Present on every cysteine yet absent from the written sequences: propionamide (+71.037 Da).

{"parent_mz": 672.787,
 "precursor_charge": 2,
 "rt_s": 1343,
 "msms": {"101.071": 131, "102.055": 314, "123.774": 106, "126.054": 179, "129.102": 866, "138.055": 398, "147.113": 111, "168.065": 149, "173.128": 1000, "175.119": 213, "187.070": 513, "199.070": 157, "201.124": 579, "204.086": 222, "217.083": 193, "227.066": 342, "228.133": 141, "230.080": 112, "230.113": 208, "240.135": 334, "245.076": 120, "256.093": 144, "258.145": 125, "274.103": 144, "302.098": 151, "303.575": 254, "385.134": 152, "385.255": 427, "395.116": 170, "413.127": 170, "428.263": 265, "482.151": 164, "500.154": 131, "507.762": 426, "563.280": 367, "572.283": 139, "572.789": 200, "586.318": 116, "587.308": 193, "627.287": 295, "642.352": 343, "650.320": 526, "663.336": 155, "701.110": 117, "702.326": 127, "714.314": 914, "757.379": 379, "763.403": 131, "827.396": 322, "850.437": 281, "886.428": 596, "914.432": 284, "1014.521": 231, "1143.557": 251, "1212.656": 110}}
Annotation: 147.113 -> y1 | 627.287 -> y5 | 714.314 -> y6 | 827.396 -> y7 | 914.432 -> y8 | 245.076 -> b2 | 302.098 -> b3 | 129.102 -> y1-H2O | 650.320 -> y6-CH4SO | 763.403 -> y7-CH4SO | 850.437 -> y8-CH4SO | 227.066 -> b2-H2O | 413.127 -> b4-H2O | 102.055 -> a1 | 217.083 -> a2 | 274.103 -> a3
Ranking:
#1 EDGESISSM[Oxidation]M[Oxidation]VK (99%)
Modifications: oxidation on M9 and oxidation on M10
Monoisotopic mass: 1343.5585 Da
Bonds covered: 7 of 11
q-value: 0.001
Source protein: Solute carrier family 15 member 2 (SLC15A2, A0ABI0NZN6)
Organism: Bos taurus
Measured neutral mass: 1343.559 Da
Residues the ladder does not order: E1-D2, S8-V11

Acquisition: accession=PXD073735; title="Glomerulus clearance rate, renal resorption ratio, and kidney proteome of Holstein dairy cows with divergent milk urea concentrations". The biological source of the sample is Bos taurus. The digest was prepared with trypsin. The mass spectrometer used for acquisition was Q Exactive HF.